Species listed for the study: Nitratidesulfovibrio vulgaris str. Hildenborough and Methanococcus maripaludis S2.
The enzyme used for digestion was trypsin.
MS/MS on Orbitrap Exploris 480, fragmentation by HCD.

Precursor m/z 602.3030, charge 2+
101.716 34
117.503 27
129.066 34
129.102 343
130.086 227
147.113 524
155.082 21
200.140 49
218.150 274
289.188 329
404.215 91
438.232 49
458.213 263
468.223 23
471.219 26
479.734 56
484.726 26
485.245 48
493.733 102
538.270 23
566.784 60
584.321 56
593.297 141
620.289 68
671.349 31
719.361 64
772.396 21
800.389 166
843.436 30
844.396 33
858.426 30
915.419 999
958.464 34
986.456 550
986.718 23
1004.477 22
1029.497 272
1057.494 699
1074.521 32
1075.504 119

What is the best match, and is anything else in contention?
{"AGAERVSEDAAK": 0.99}

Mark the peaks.
147.113 (y1); 218.150 (y2); 289.188 (y3); 404.215 (y4); 620.289 (y6); 719.361 (y7); 438.232 (y8^2); 538.270 (y10^2); 566.784 (y11^2); 129.066 (b2); 485.245 (b5); 584.321 (b6); 671.349 (b7); 800.389 (b8); 915.419 (b9); 458.213 (b9^2); 986.456 (b10); 493.733 (b10^2); 1057.494 (b11); 129.102 (y1-H2O); 130.086 (y1-NH3); 200.140 (y2-H2O); 858.426 (y8-NH3); 468.223 (b5-NH3); 484.726 (b10-H2O^2); 772.396 (a8); 958.464 (a10); 1029.497 (a11); 593.297 (precursor-H2O^2)

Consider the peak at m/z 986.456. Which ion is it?
The peak at m/z 986.456 belongs to b10, i.e. the first 10 residues (AGAERVSEDA), charge 1+.

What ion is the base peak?
m/z: 915.419 | Ion: b9 | Description: the first 9 residues (AGAERVSED), charge 1+

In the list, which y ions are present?
y1, y2, y3, y4, y6, y7, y8, y10 and y11.

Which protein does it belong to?
Archaeal histone A (HMmA, Q6M085, Methanococcus maripaludis), residues 16 to 27.